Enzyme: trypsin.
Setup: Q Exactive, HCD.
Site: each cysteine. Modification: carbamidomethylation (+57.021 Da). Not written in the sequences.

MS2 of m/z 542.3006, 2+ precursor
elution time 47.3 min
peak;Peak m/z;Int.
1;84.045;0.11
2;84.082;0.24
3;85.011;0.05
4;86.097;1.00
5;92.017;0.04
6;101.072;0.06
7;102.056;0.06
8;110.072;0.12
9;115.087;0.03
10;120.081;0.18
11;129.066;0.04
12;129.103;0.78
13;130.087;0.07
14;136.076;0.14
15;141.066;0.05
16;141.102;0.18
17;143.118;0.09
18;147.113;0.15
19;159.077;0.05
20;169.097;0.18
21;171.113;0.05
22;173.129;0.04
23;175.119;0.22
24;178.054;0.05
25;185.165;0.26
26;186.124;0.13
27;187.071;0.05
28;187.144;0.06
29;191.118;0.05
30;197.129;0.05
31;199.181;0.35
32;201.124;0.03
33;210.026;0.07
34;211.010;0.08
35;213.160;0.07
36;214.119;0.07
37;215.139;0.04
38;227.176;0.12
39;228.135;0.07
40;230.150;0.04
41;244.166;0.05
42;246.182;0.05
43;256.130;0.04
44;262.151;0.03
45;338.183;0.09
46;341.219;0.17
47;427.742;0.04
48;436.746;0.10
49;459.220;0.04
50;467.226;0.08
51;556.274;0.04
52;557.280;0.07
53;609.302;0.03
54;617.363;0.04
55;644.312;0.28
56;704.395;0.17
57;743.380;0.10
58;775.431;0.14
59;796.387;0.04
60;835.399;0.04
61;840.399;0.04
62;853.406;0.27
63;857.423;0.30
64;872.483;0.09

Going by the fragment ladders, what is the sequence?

The precursor at m/z 542.3006 with charge 2+ has a neutral mass of 1082.587 Da.

Start at 19.018 (water plus a proton) and follow the y series from the C-terminus:
y1 175.119: +156.101 = R
y ion 557.280: +382.161 = an unresolved gap
y ion 644.312: +87.032 = S
y ion 743.380: +99.068 = V
y ion 857.423: +114.043 = N
MH+ exceeds the last y ion by 226.17, corresponding to a gap consistent with L/I + L/I

b series from the N-terminal end, starting value H+ (1.007):
b2 227.176: +226.169 = a gap consistent with L/I + L/I
b3 341.219: +114.043 = N

Together the steps give (226.169 Da)NVS(382.161 Da)R, with each open stretch written as its mass.

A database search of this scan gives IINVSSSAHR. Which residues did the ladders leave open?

226.169 Da is II, whose residues add up to 226.168.
382.161 Da is SSAH, whose residues add up to 382.160.
The whole peptide comes to 1082.583 Da, against 1082.587 measured.

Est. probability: 99%
Fragment assignments:
m/z 86.097: Imm-L/I
m/z 199.181: a2
m/z 857.423: y8
m/z 644.312: y6
m/z 175.119: y1
m/z 341.219: b3
m/z 110.072: Imm-H
m/z 227.176: b2
m/z 743.380: y7
m/z 557.280: y5
m/z 840.399: y8-NH3